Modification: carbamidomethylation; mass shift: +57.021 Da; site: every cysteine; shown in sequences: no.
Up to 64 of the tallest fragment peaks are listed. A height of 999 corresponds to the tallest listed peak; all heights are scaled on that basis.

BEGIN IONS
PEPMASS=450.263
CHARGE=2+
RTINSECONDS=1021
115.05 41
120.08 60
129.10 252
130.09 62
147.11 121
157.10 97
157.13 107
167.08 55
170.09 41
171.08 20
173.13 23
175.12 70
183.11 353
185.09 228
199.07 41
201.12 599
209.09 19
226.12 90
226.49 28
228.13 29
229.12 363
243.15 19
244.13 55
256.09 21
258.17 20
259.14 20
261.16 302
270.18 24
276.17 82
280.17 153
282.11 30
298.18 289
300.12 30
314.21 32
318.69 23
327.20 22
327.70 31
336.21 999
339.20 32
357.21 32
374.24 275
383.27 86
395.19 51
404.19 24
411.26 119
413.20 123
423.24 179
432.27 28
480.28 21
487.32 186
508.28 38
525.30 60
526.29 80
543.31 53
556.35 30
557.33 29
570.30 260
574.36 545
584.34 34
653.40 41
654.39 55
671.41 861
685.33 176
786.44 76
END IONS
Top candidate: LDPSILNK
How sure: near certain
Formula: C40H70N10O13 | Theoretical neutral mass: 898.5124 Da | Explained intensity: 74% | Bond coverage: 7 of 7 | Protein: DNA topoisomerase 1 (TOP1, P04786) | Location: 495-502 | Taxon: Saccharomyces cerevisiae | Observed mass: 898.511 Da | Order not shown by the fragments: none
Peak identities: 147.11 -> y1 +K | 261.16 -> y2 +N | 374.24 -> y3 +L | 487.32 -> y4 +I | 574.36 -> y5 +S | 671.41 -> y6 +P | 336.21 -> y6(2+) | 786.44 -> y7 +D | 229.12 -> b2 +LD | 413.20 -> b4 +PS | 526.29 -> b5 +I | 129.10 -> y1-H2O | 130.09 -> y1-NH3 | 243.15 -> y2-H2O | 244.13 -> y2-NH3 | 357.21 -> y3-NH3 | 556.35 -> y5-H2O | 557.33 -> y5-NH3 | 653.40 -> y6-H2O | 654.39 -> y6-NH3 | 327.20 -> y6-H2O(2+) | 327.70 -> y6-NH3(2+) | 395.19 -> b4-H2O | 508.28 -> b5-H2O | 201.12 -> a2 | 298.18 -> a3 | 157.10 -> int. PS-CO | 167.08 -> int. PS-H2O | 185.09 -> int. PS | 228.13 -> int. LN | 282.11 -> int. DPS-H2O | 300.12 -> int. DPS | 314.21 -> int. SIL | 411.26 -> int. PSIL | 525.30 -> int. PSILN

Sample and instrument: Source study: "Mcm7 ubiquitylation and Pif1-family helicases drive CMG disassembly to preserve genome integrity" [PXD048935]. The sample analysed here came from Saccharomyces cerevisiae. Recorded for this sample: strain: W303 background; material: cell extract immunoprecipitate; time: mid S-phase; extract: IgG immunoprecipitation, gel lane cut into 40 slices. The proteins were cleaved with trypsin. MS instrument: Orbitrap Exploris 480.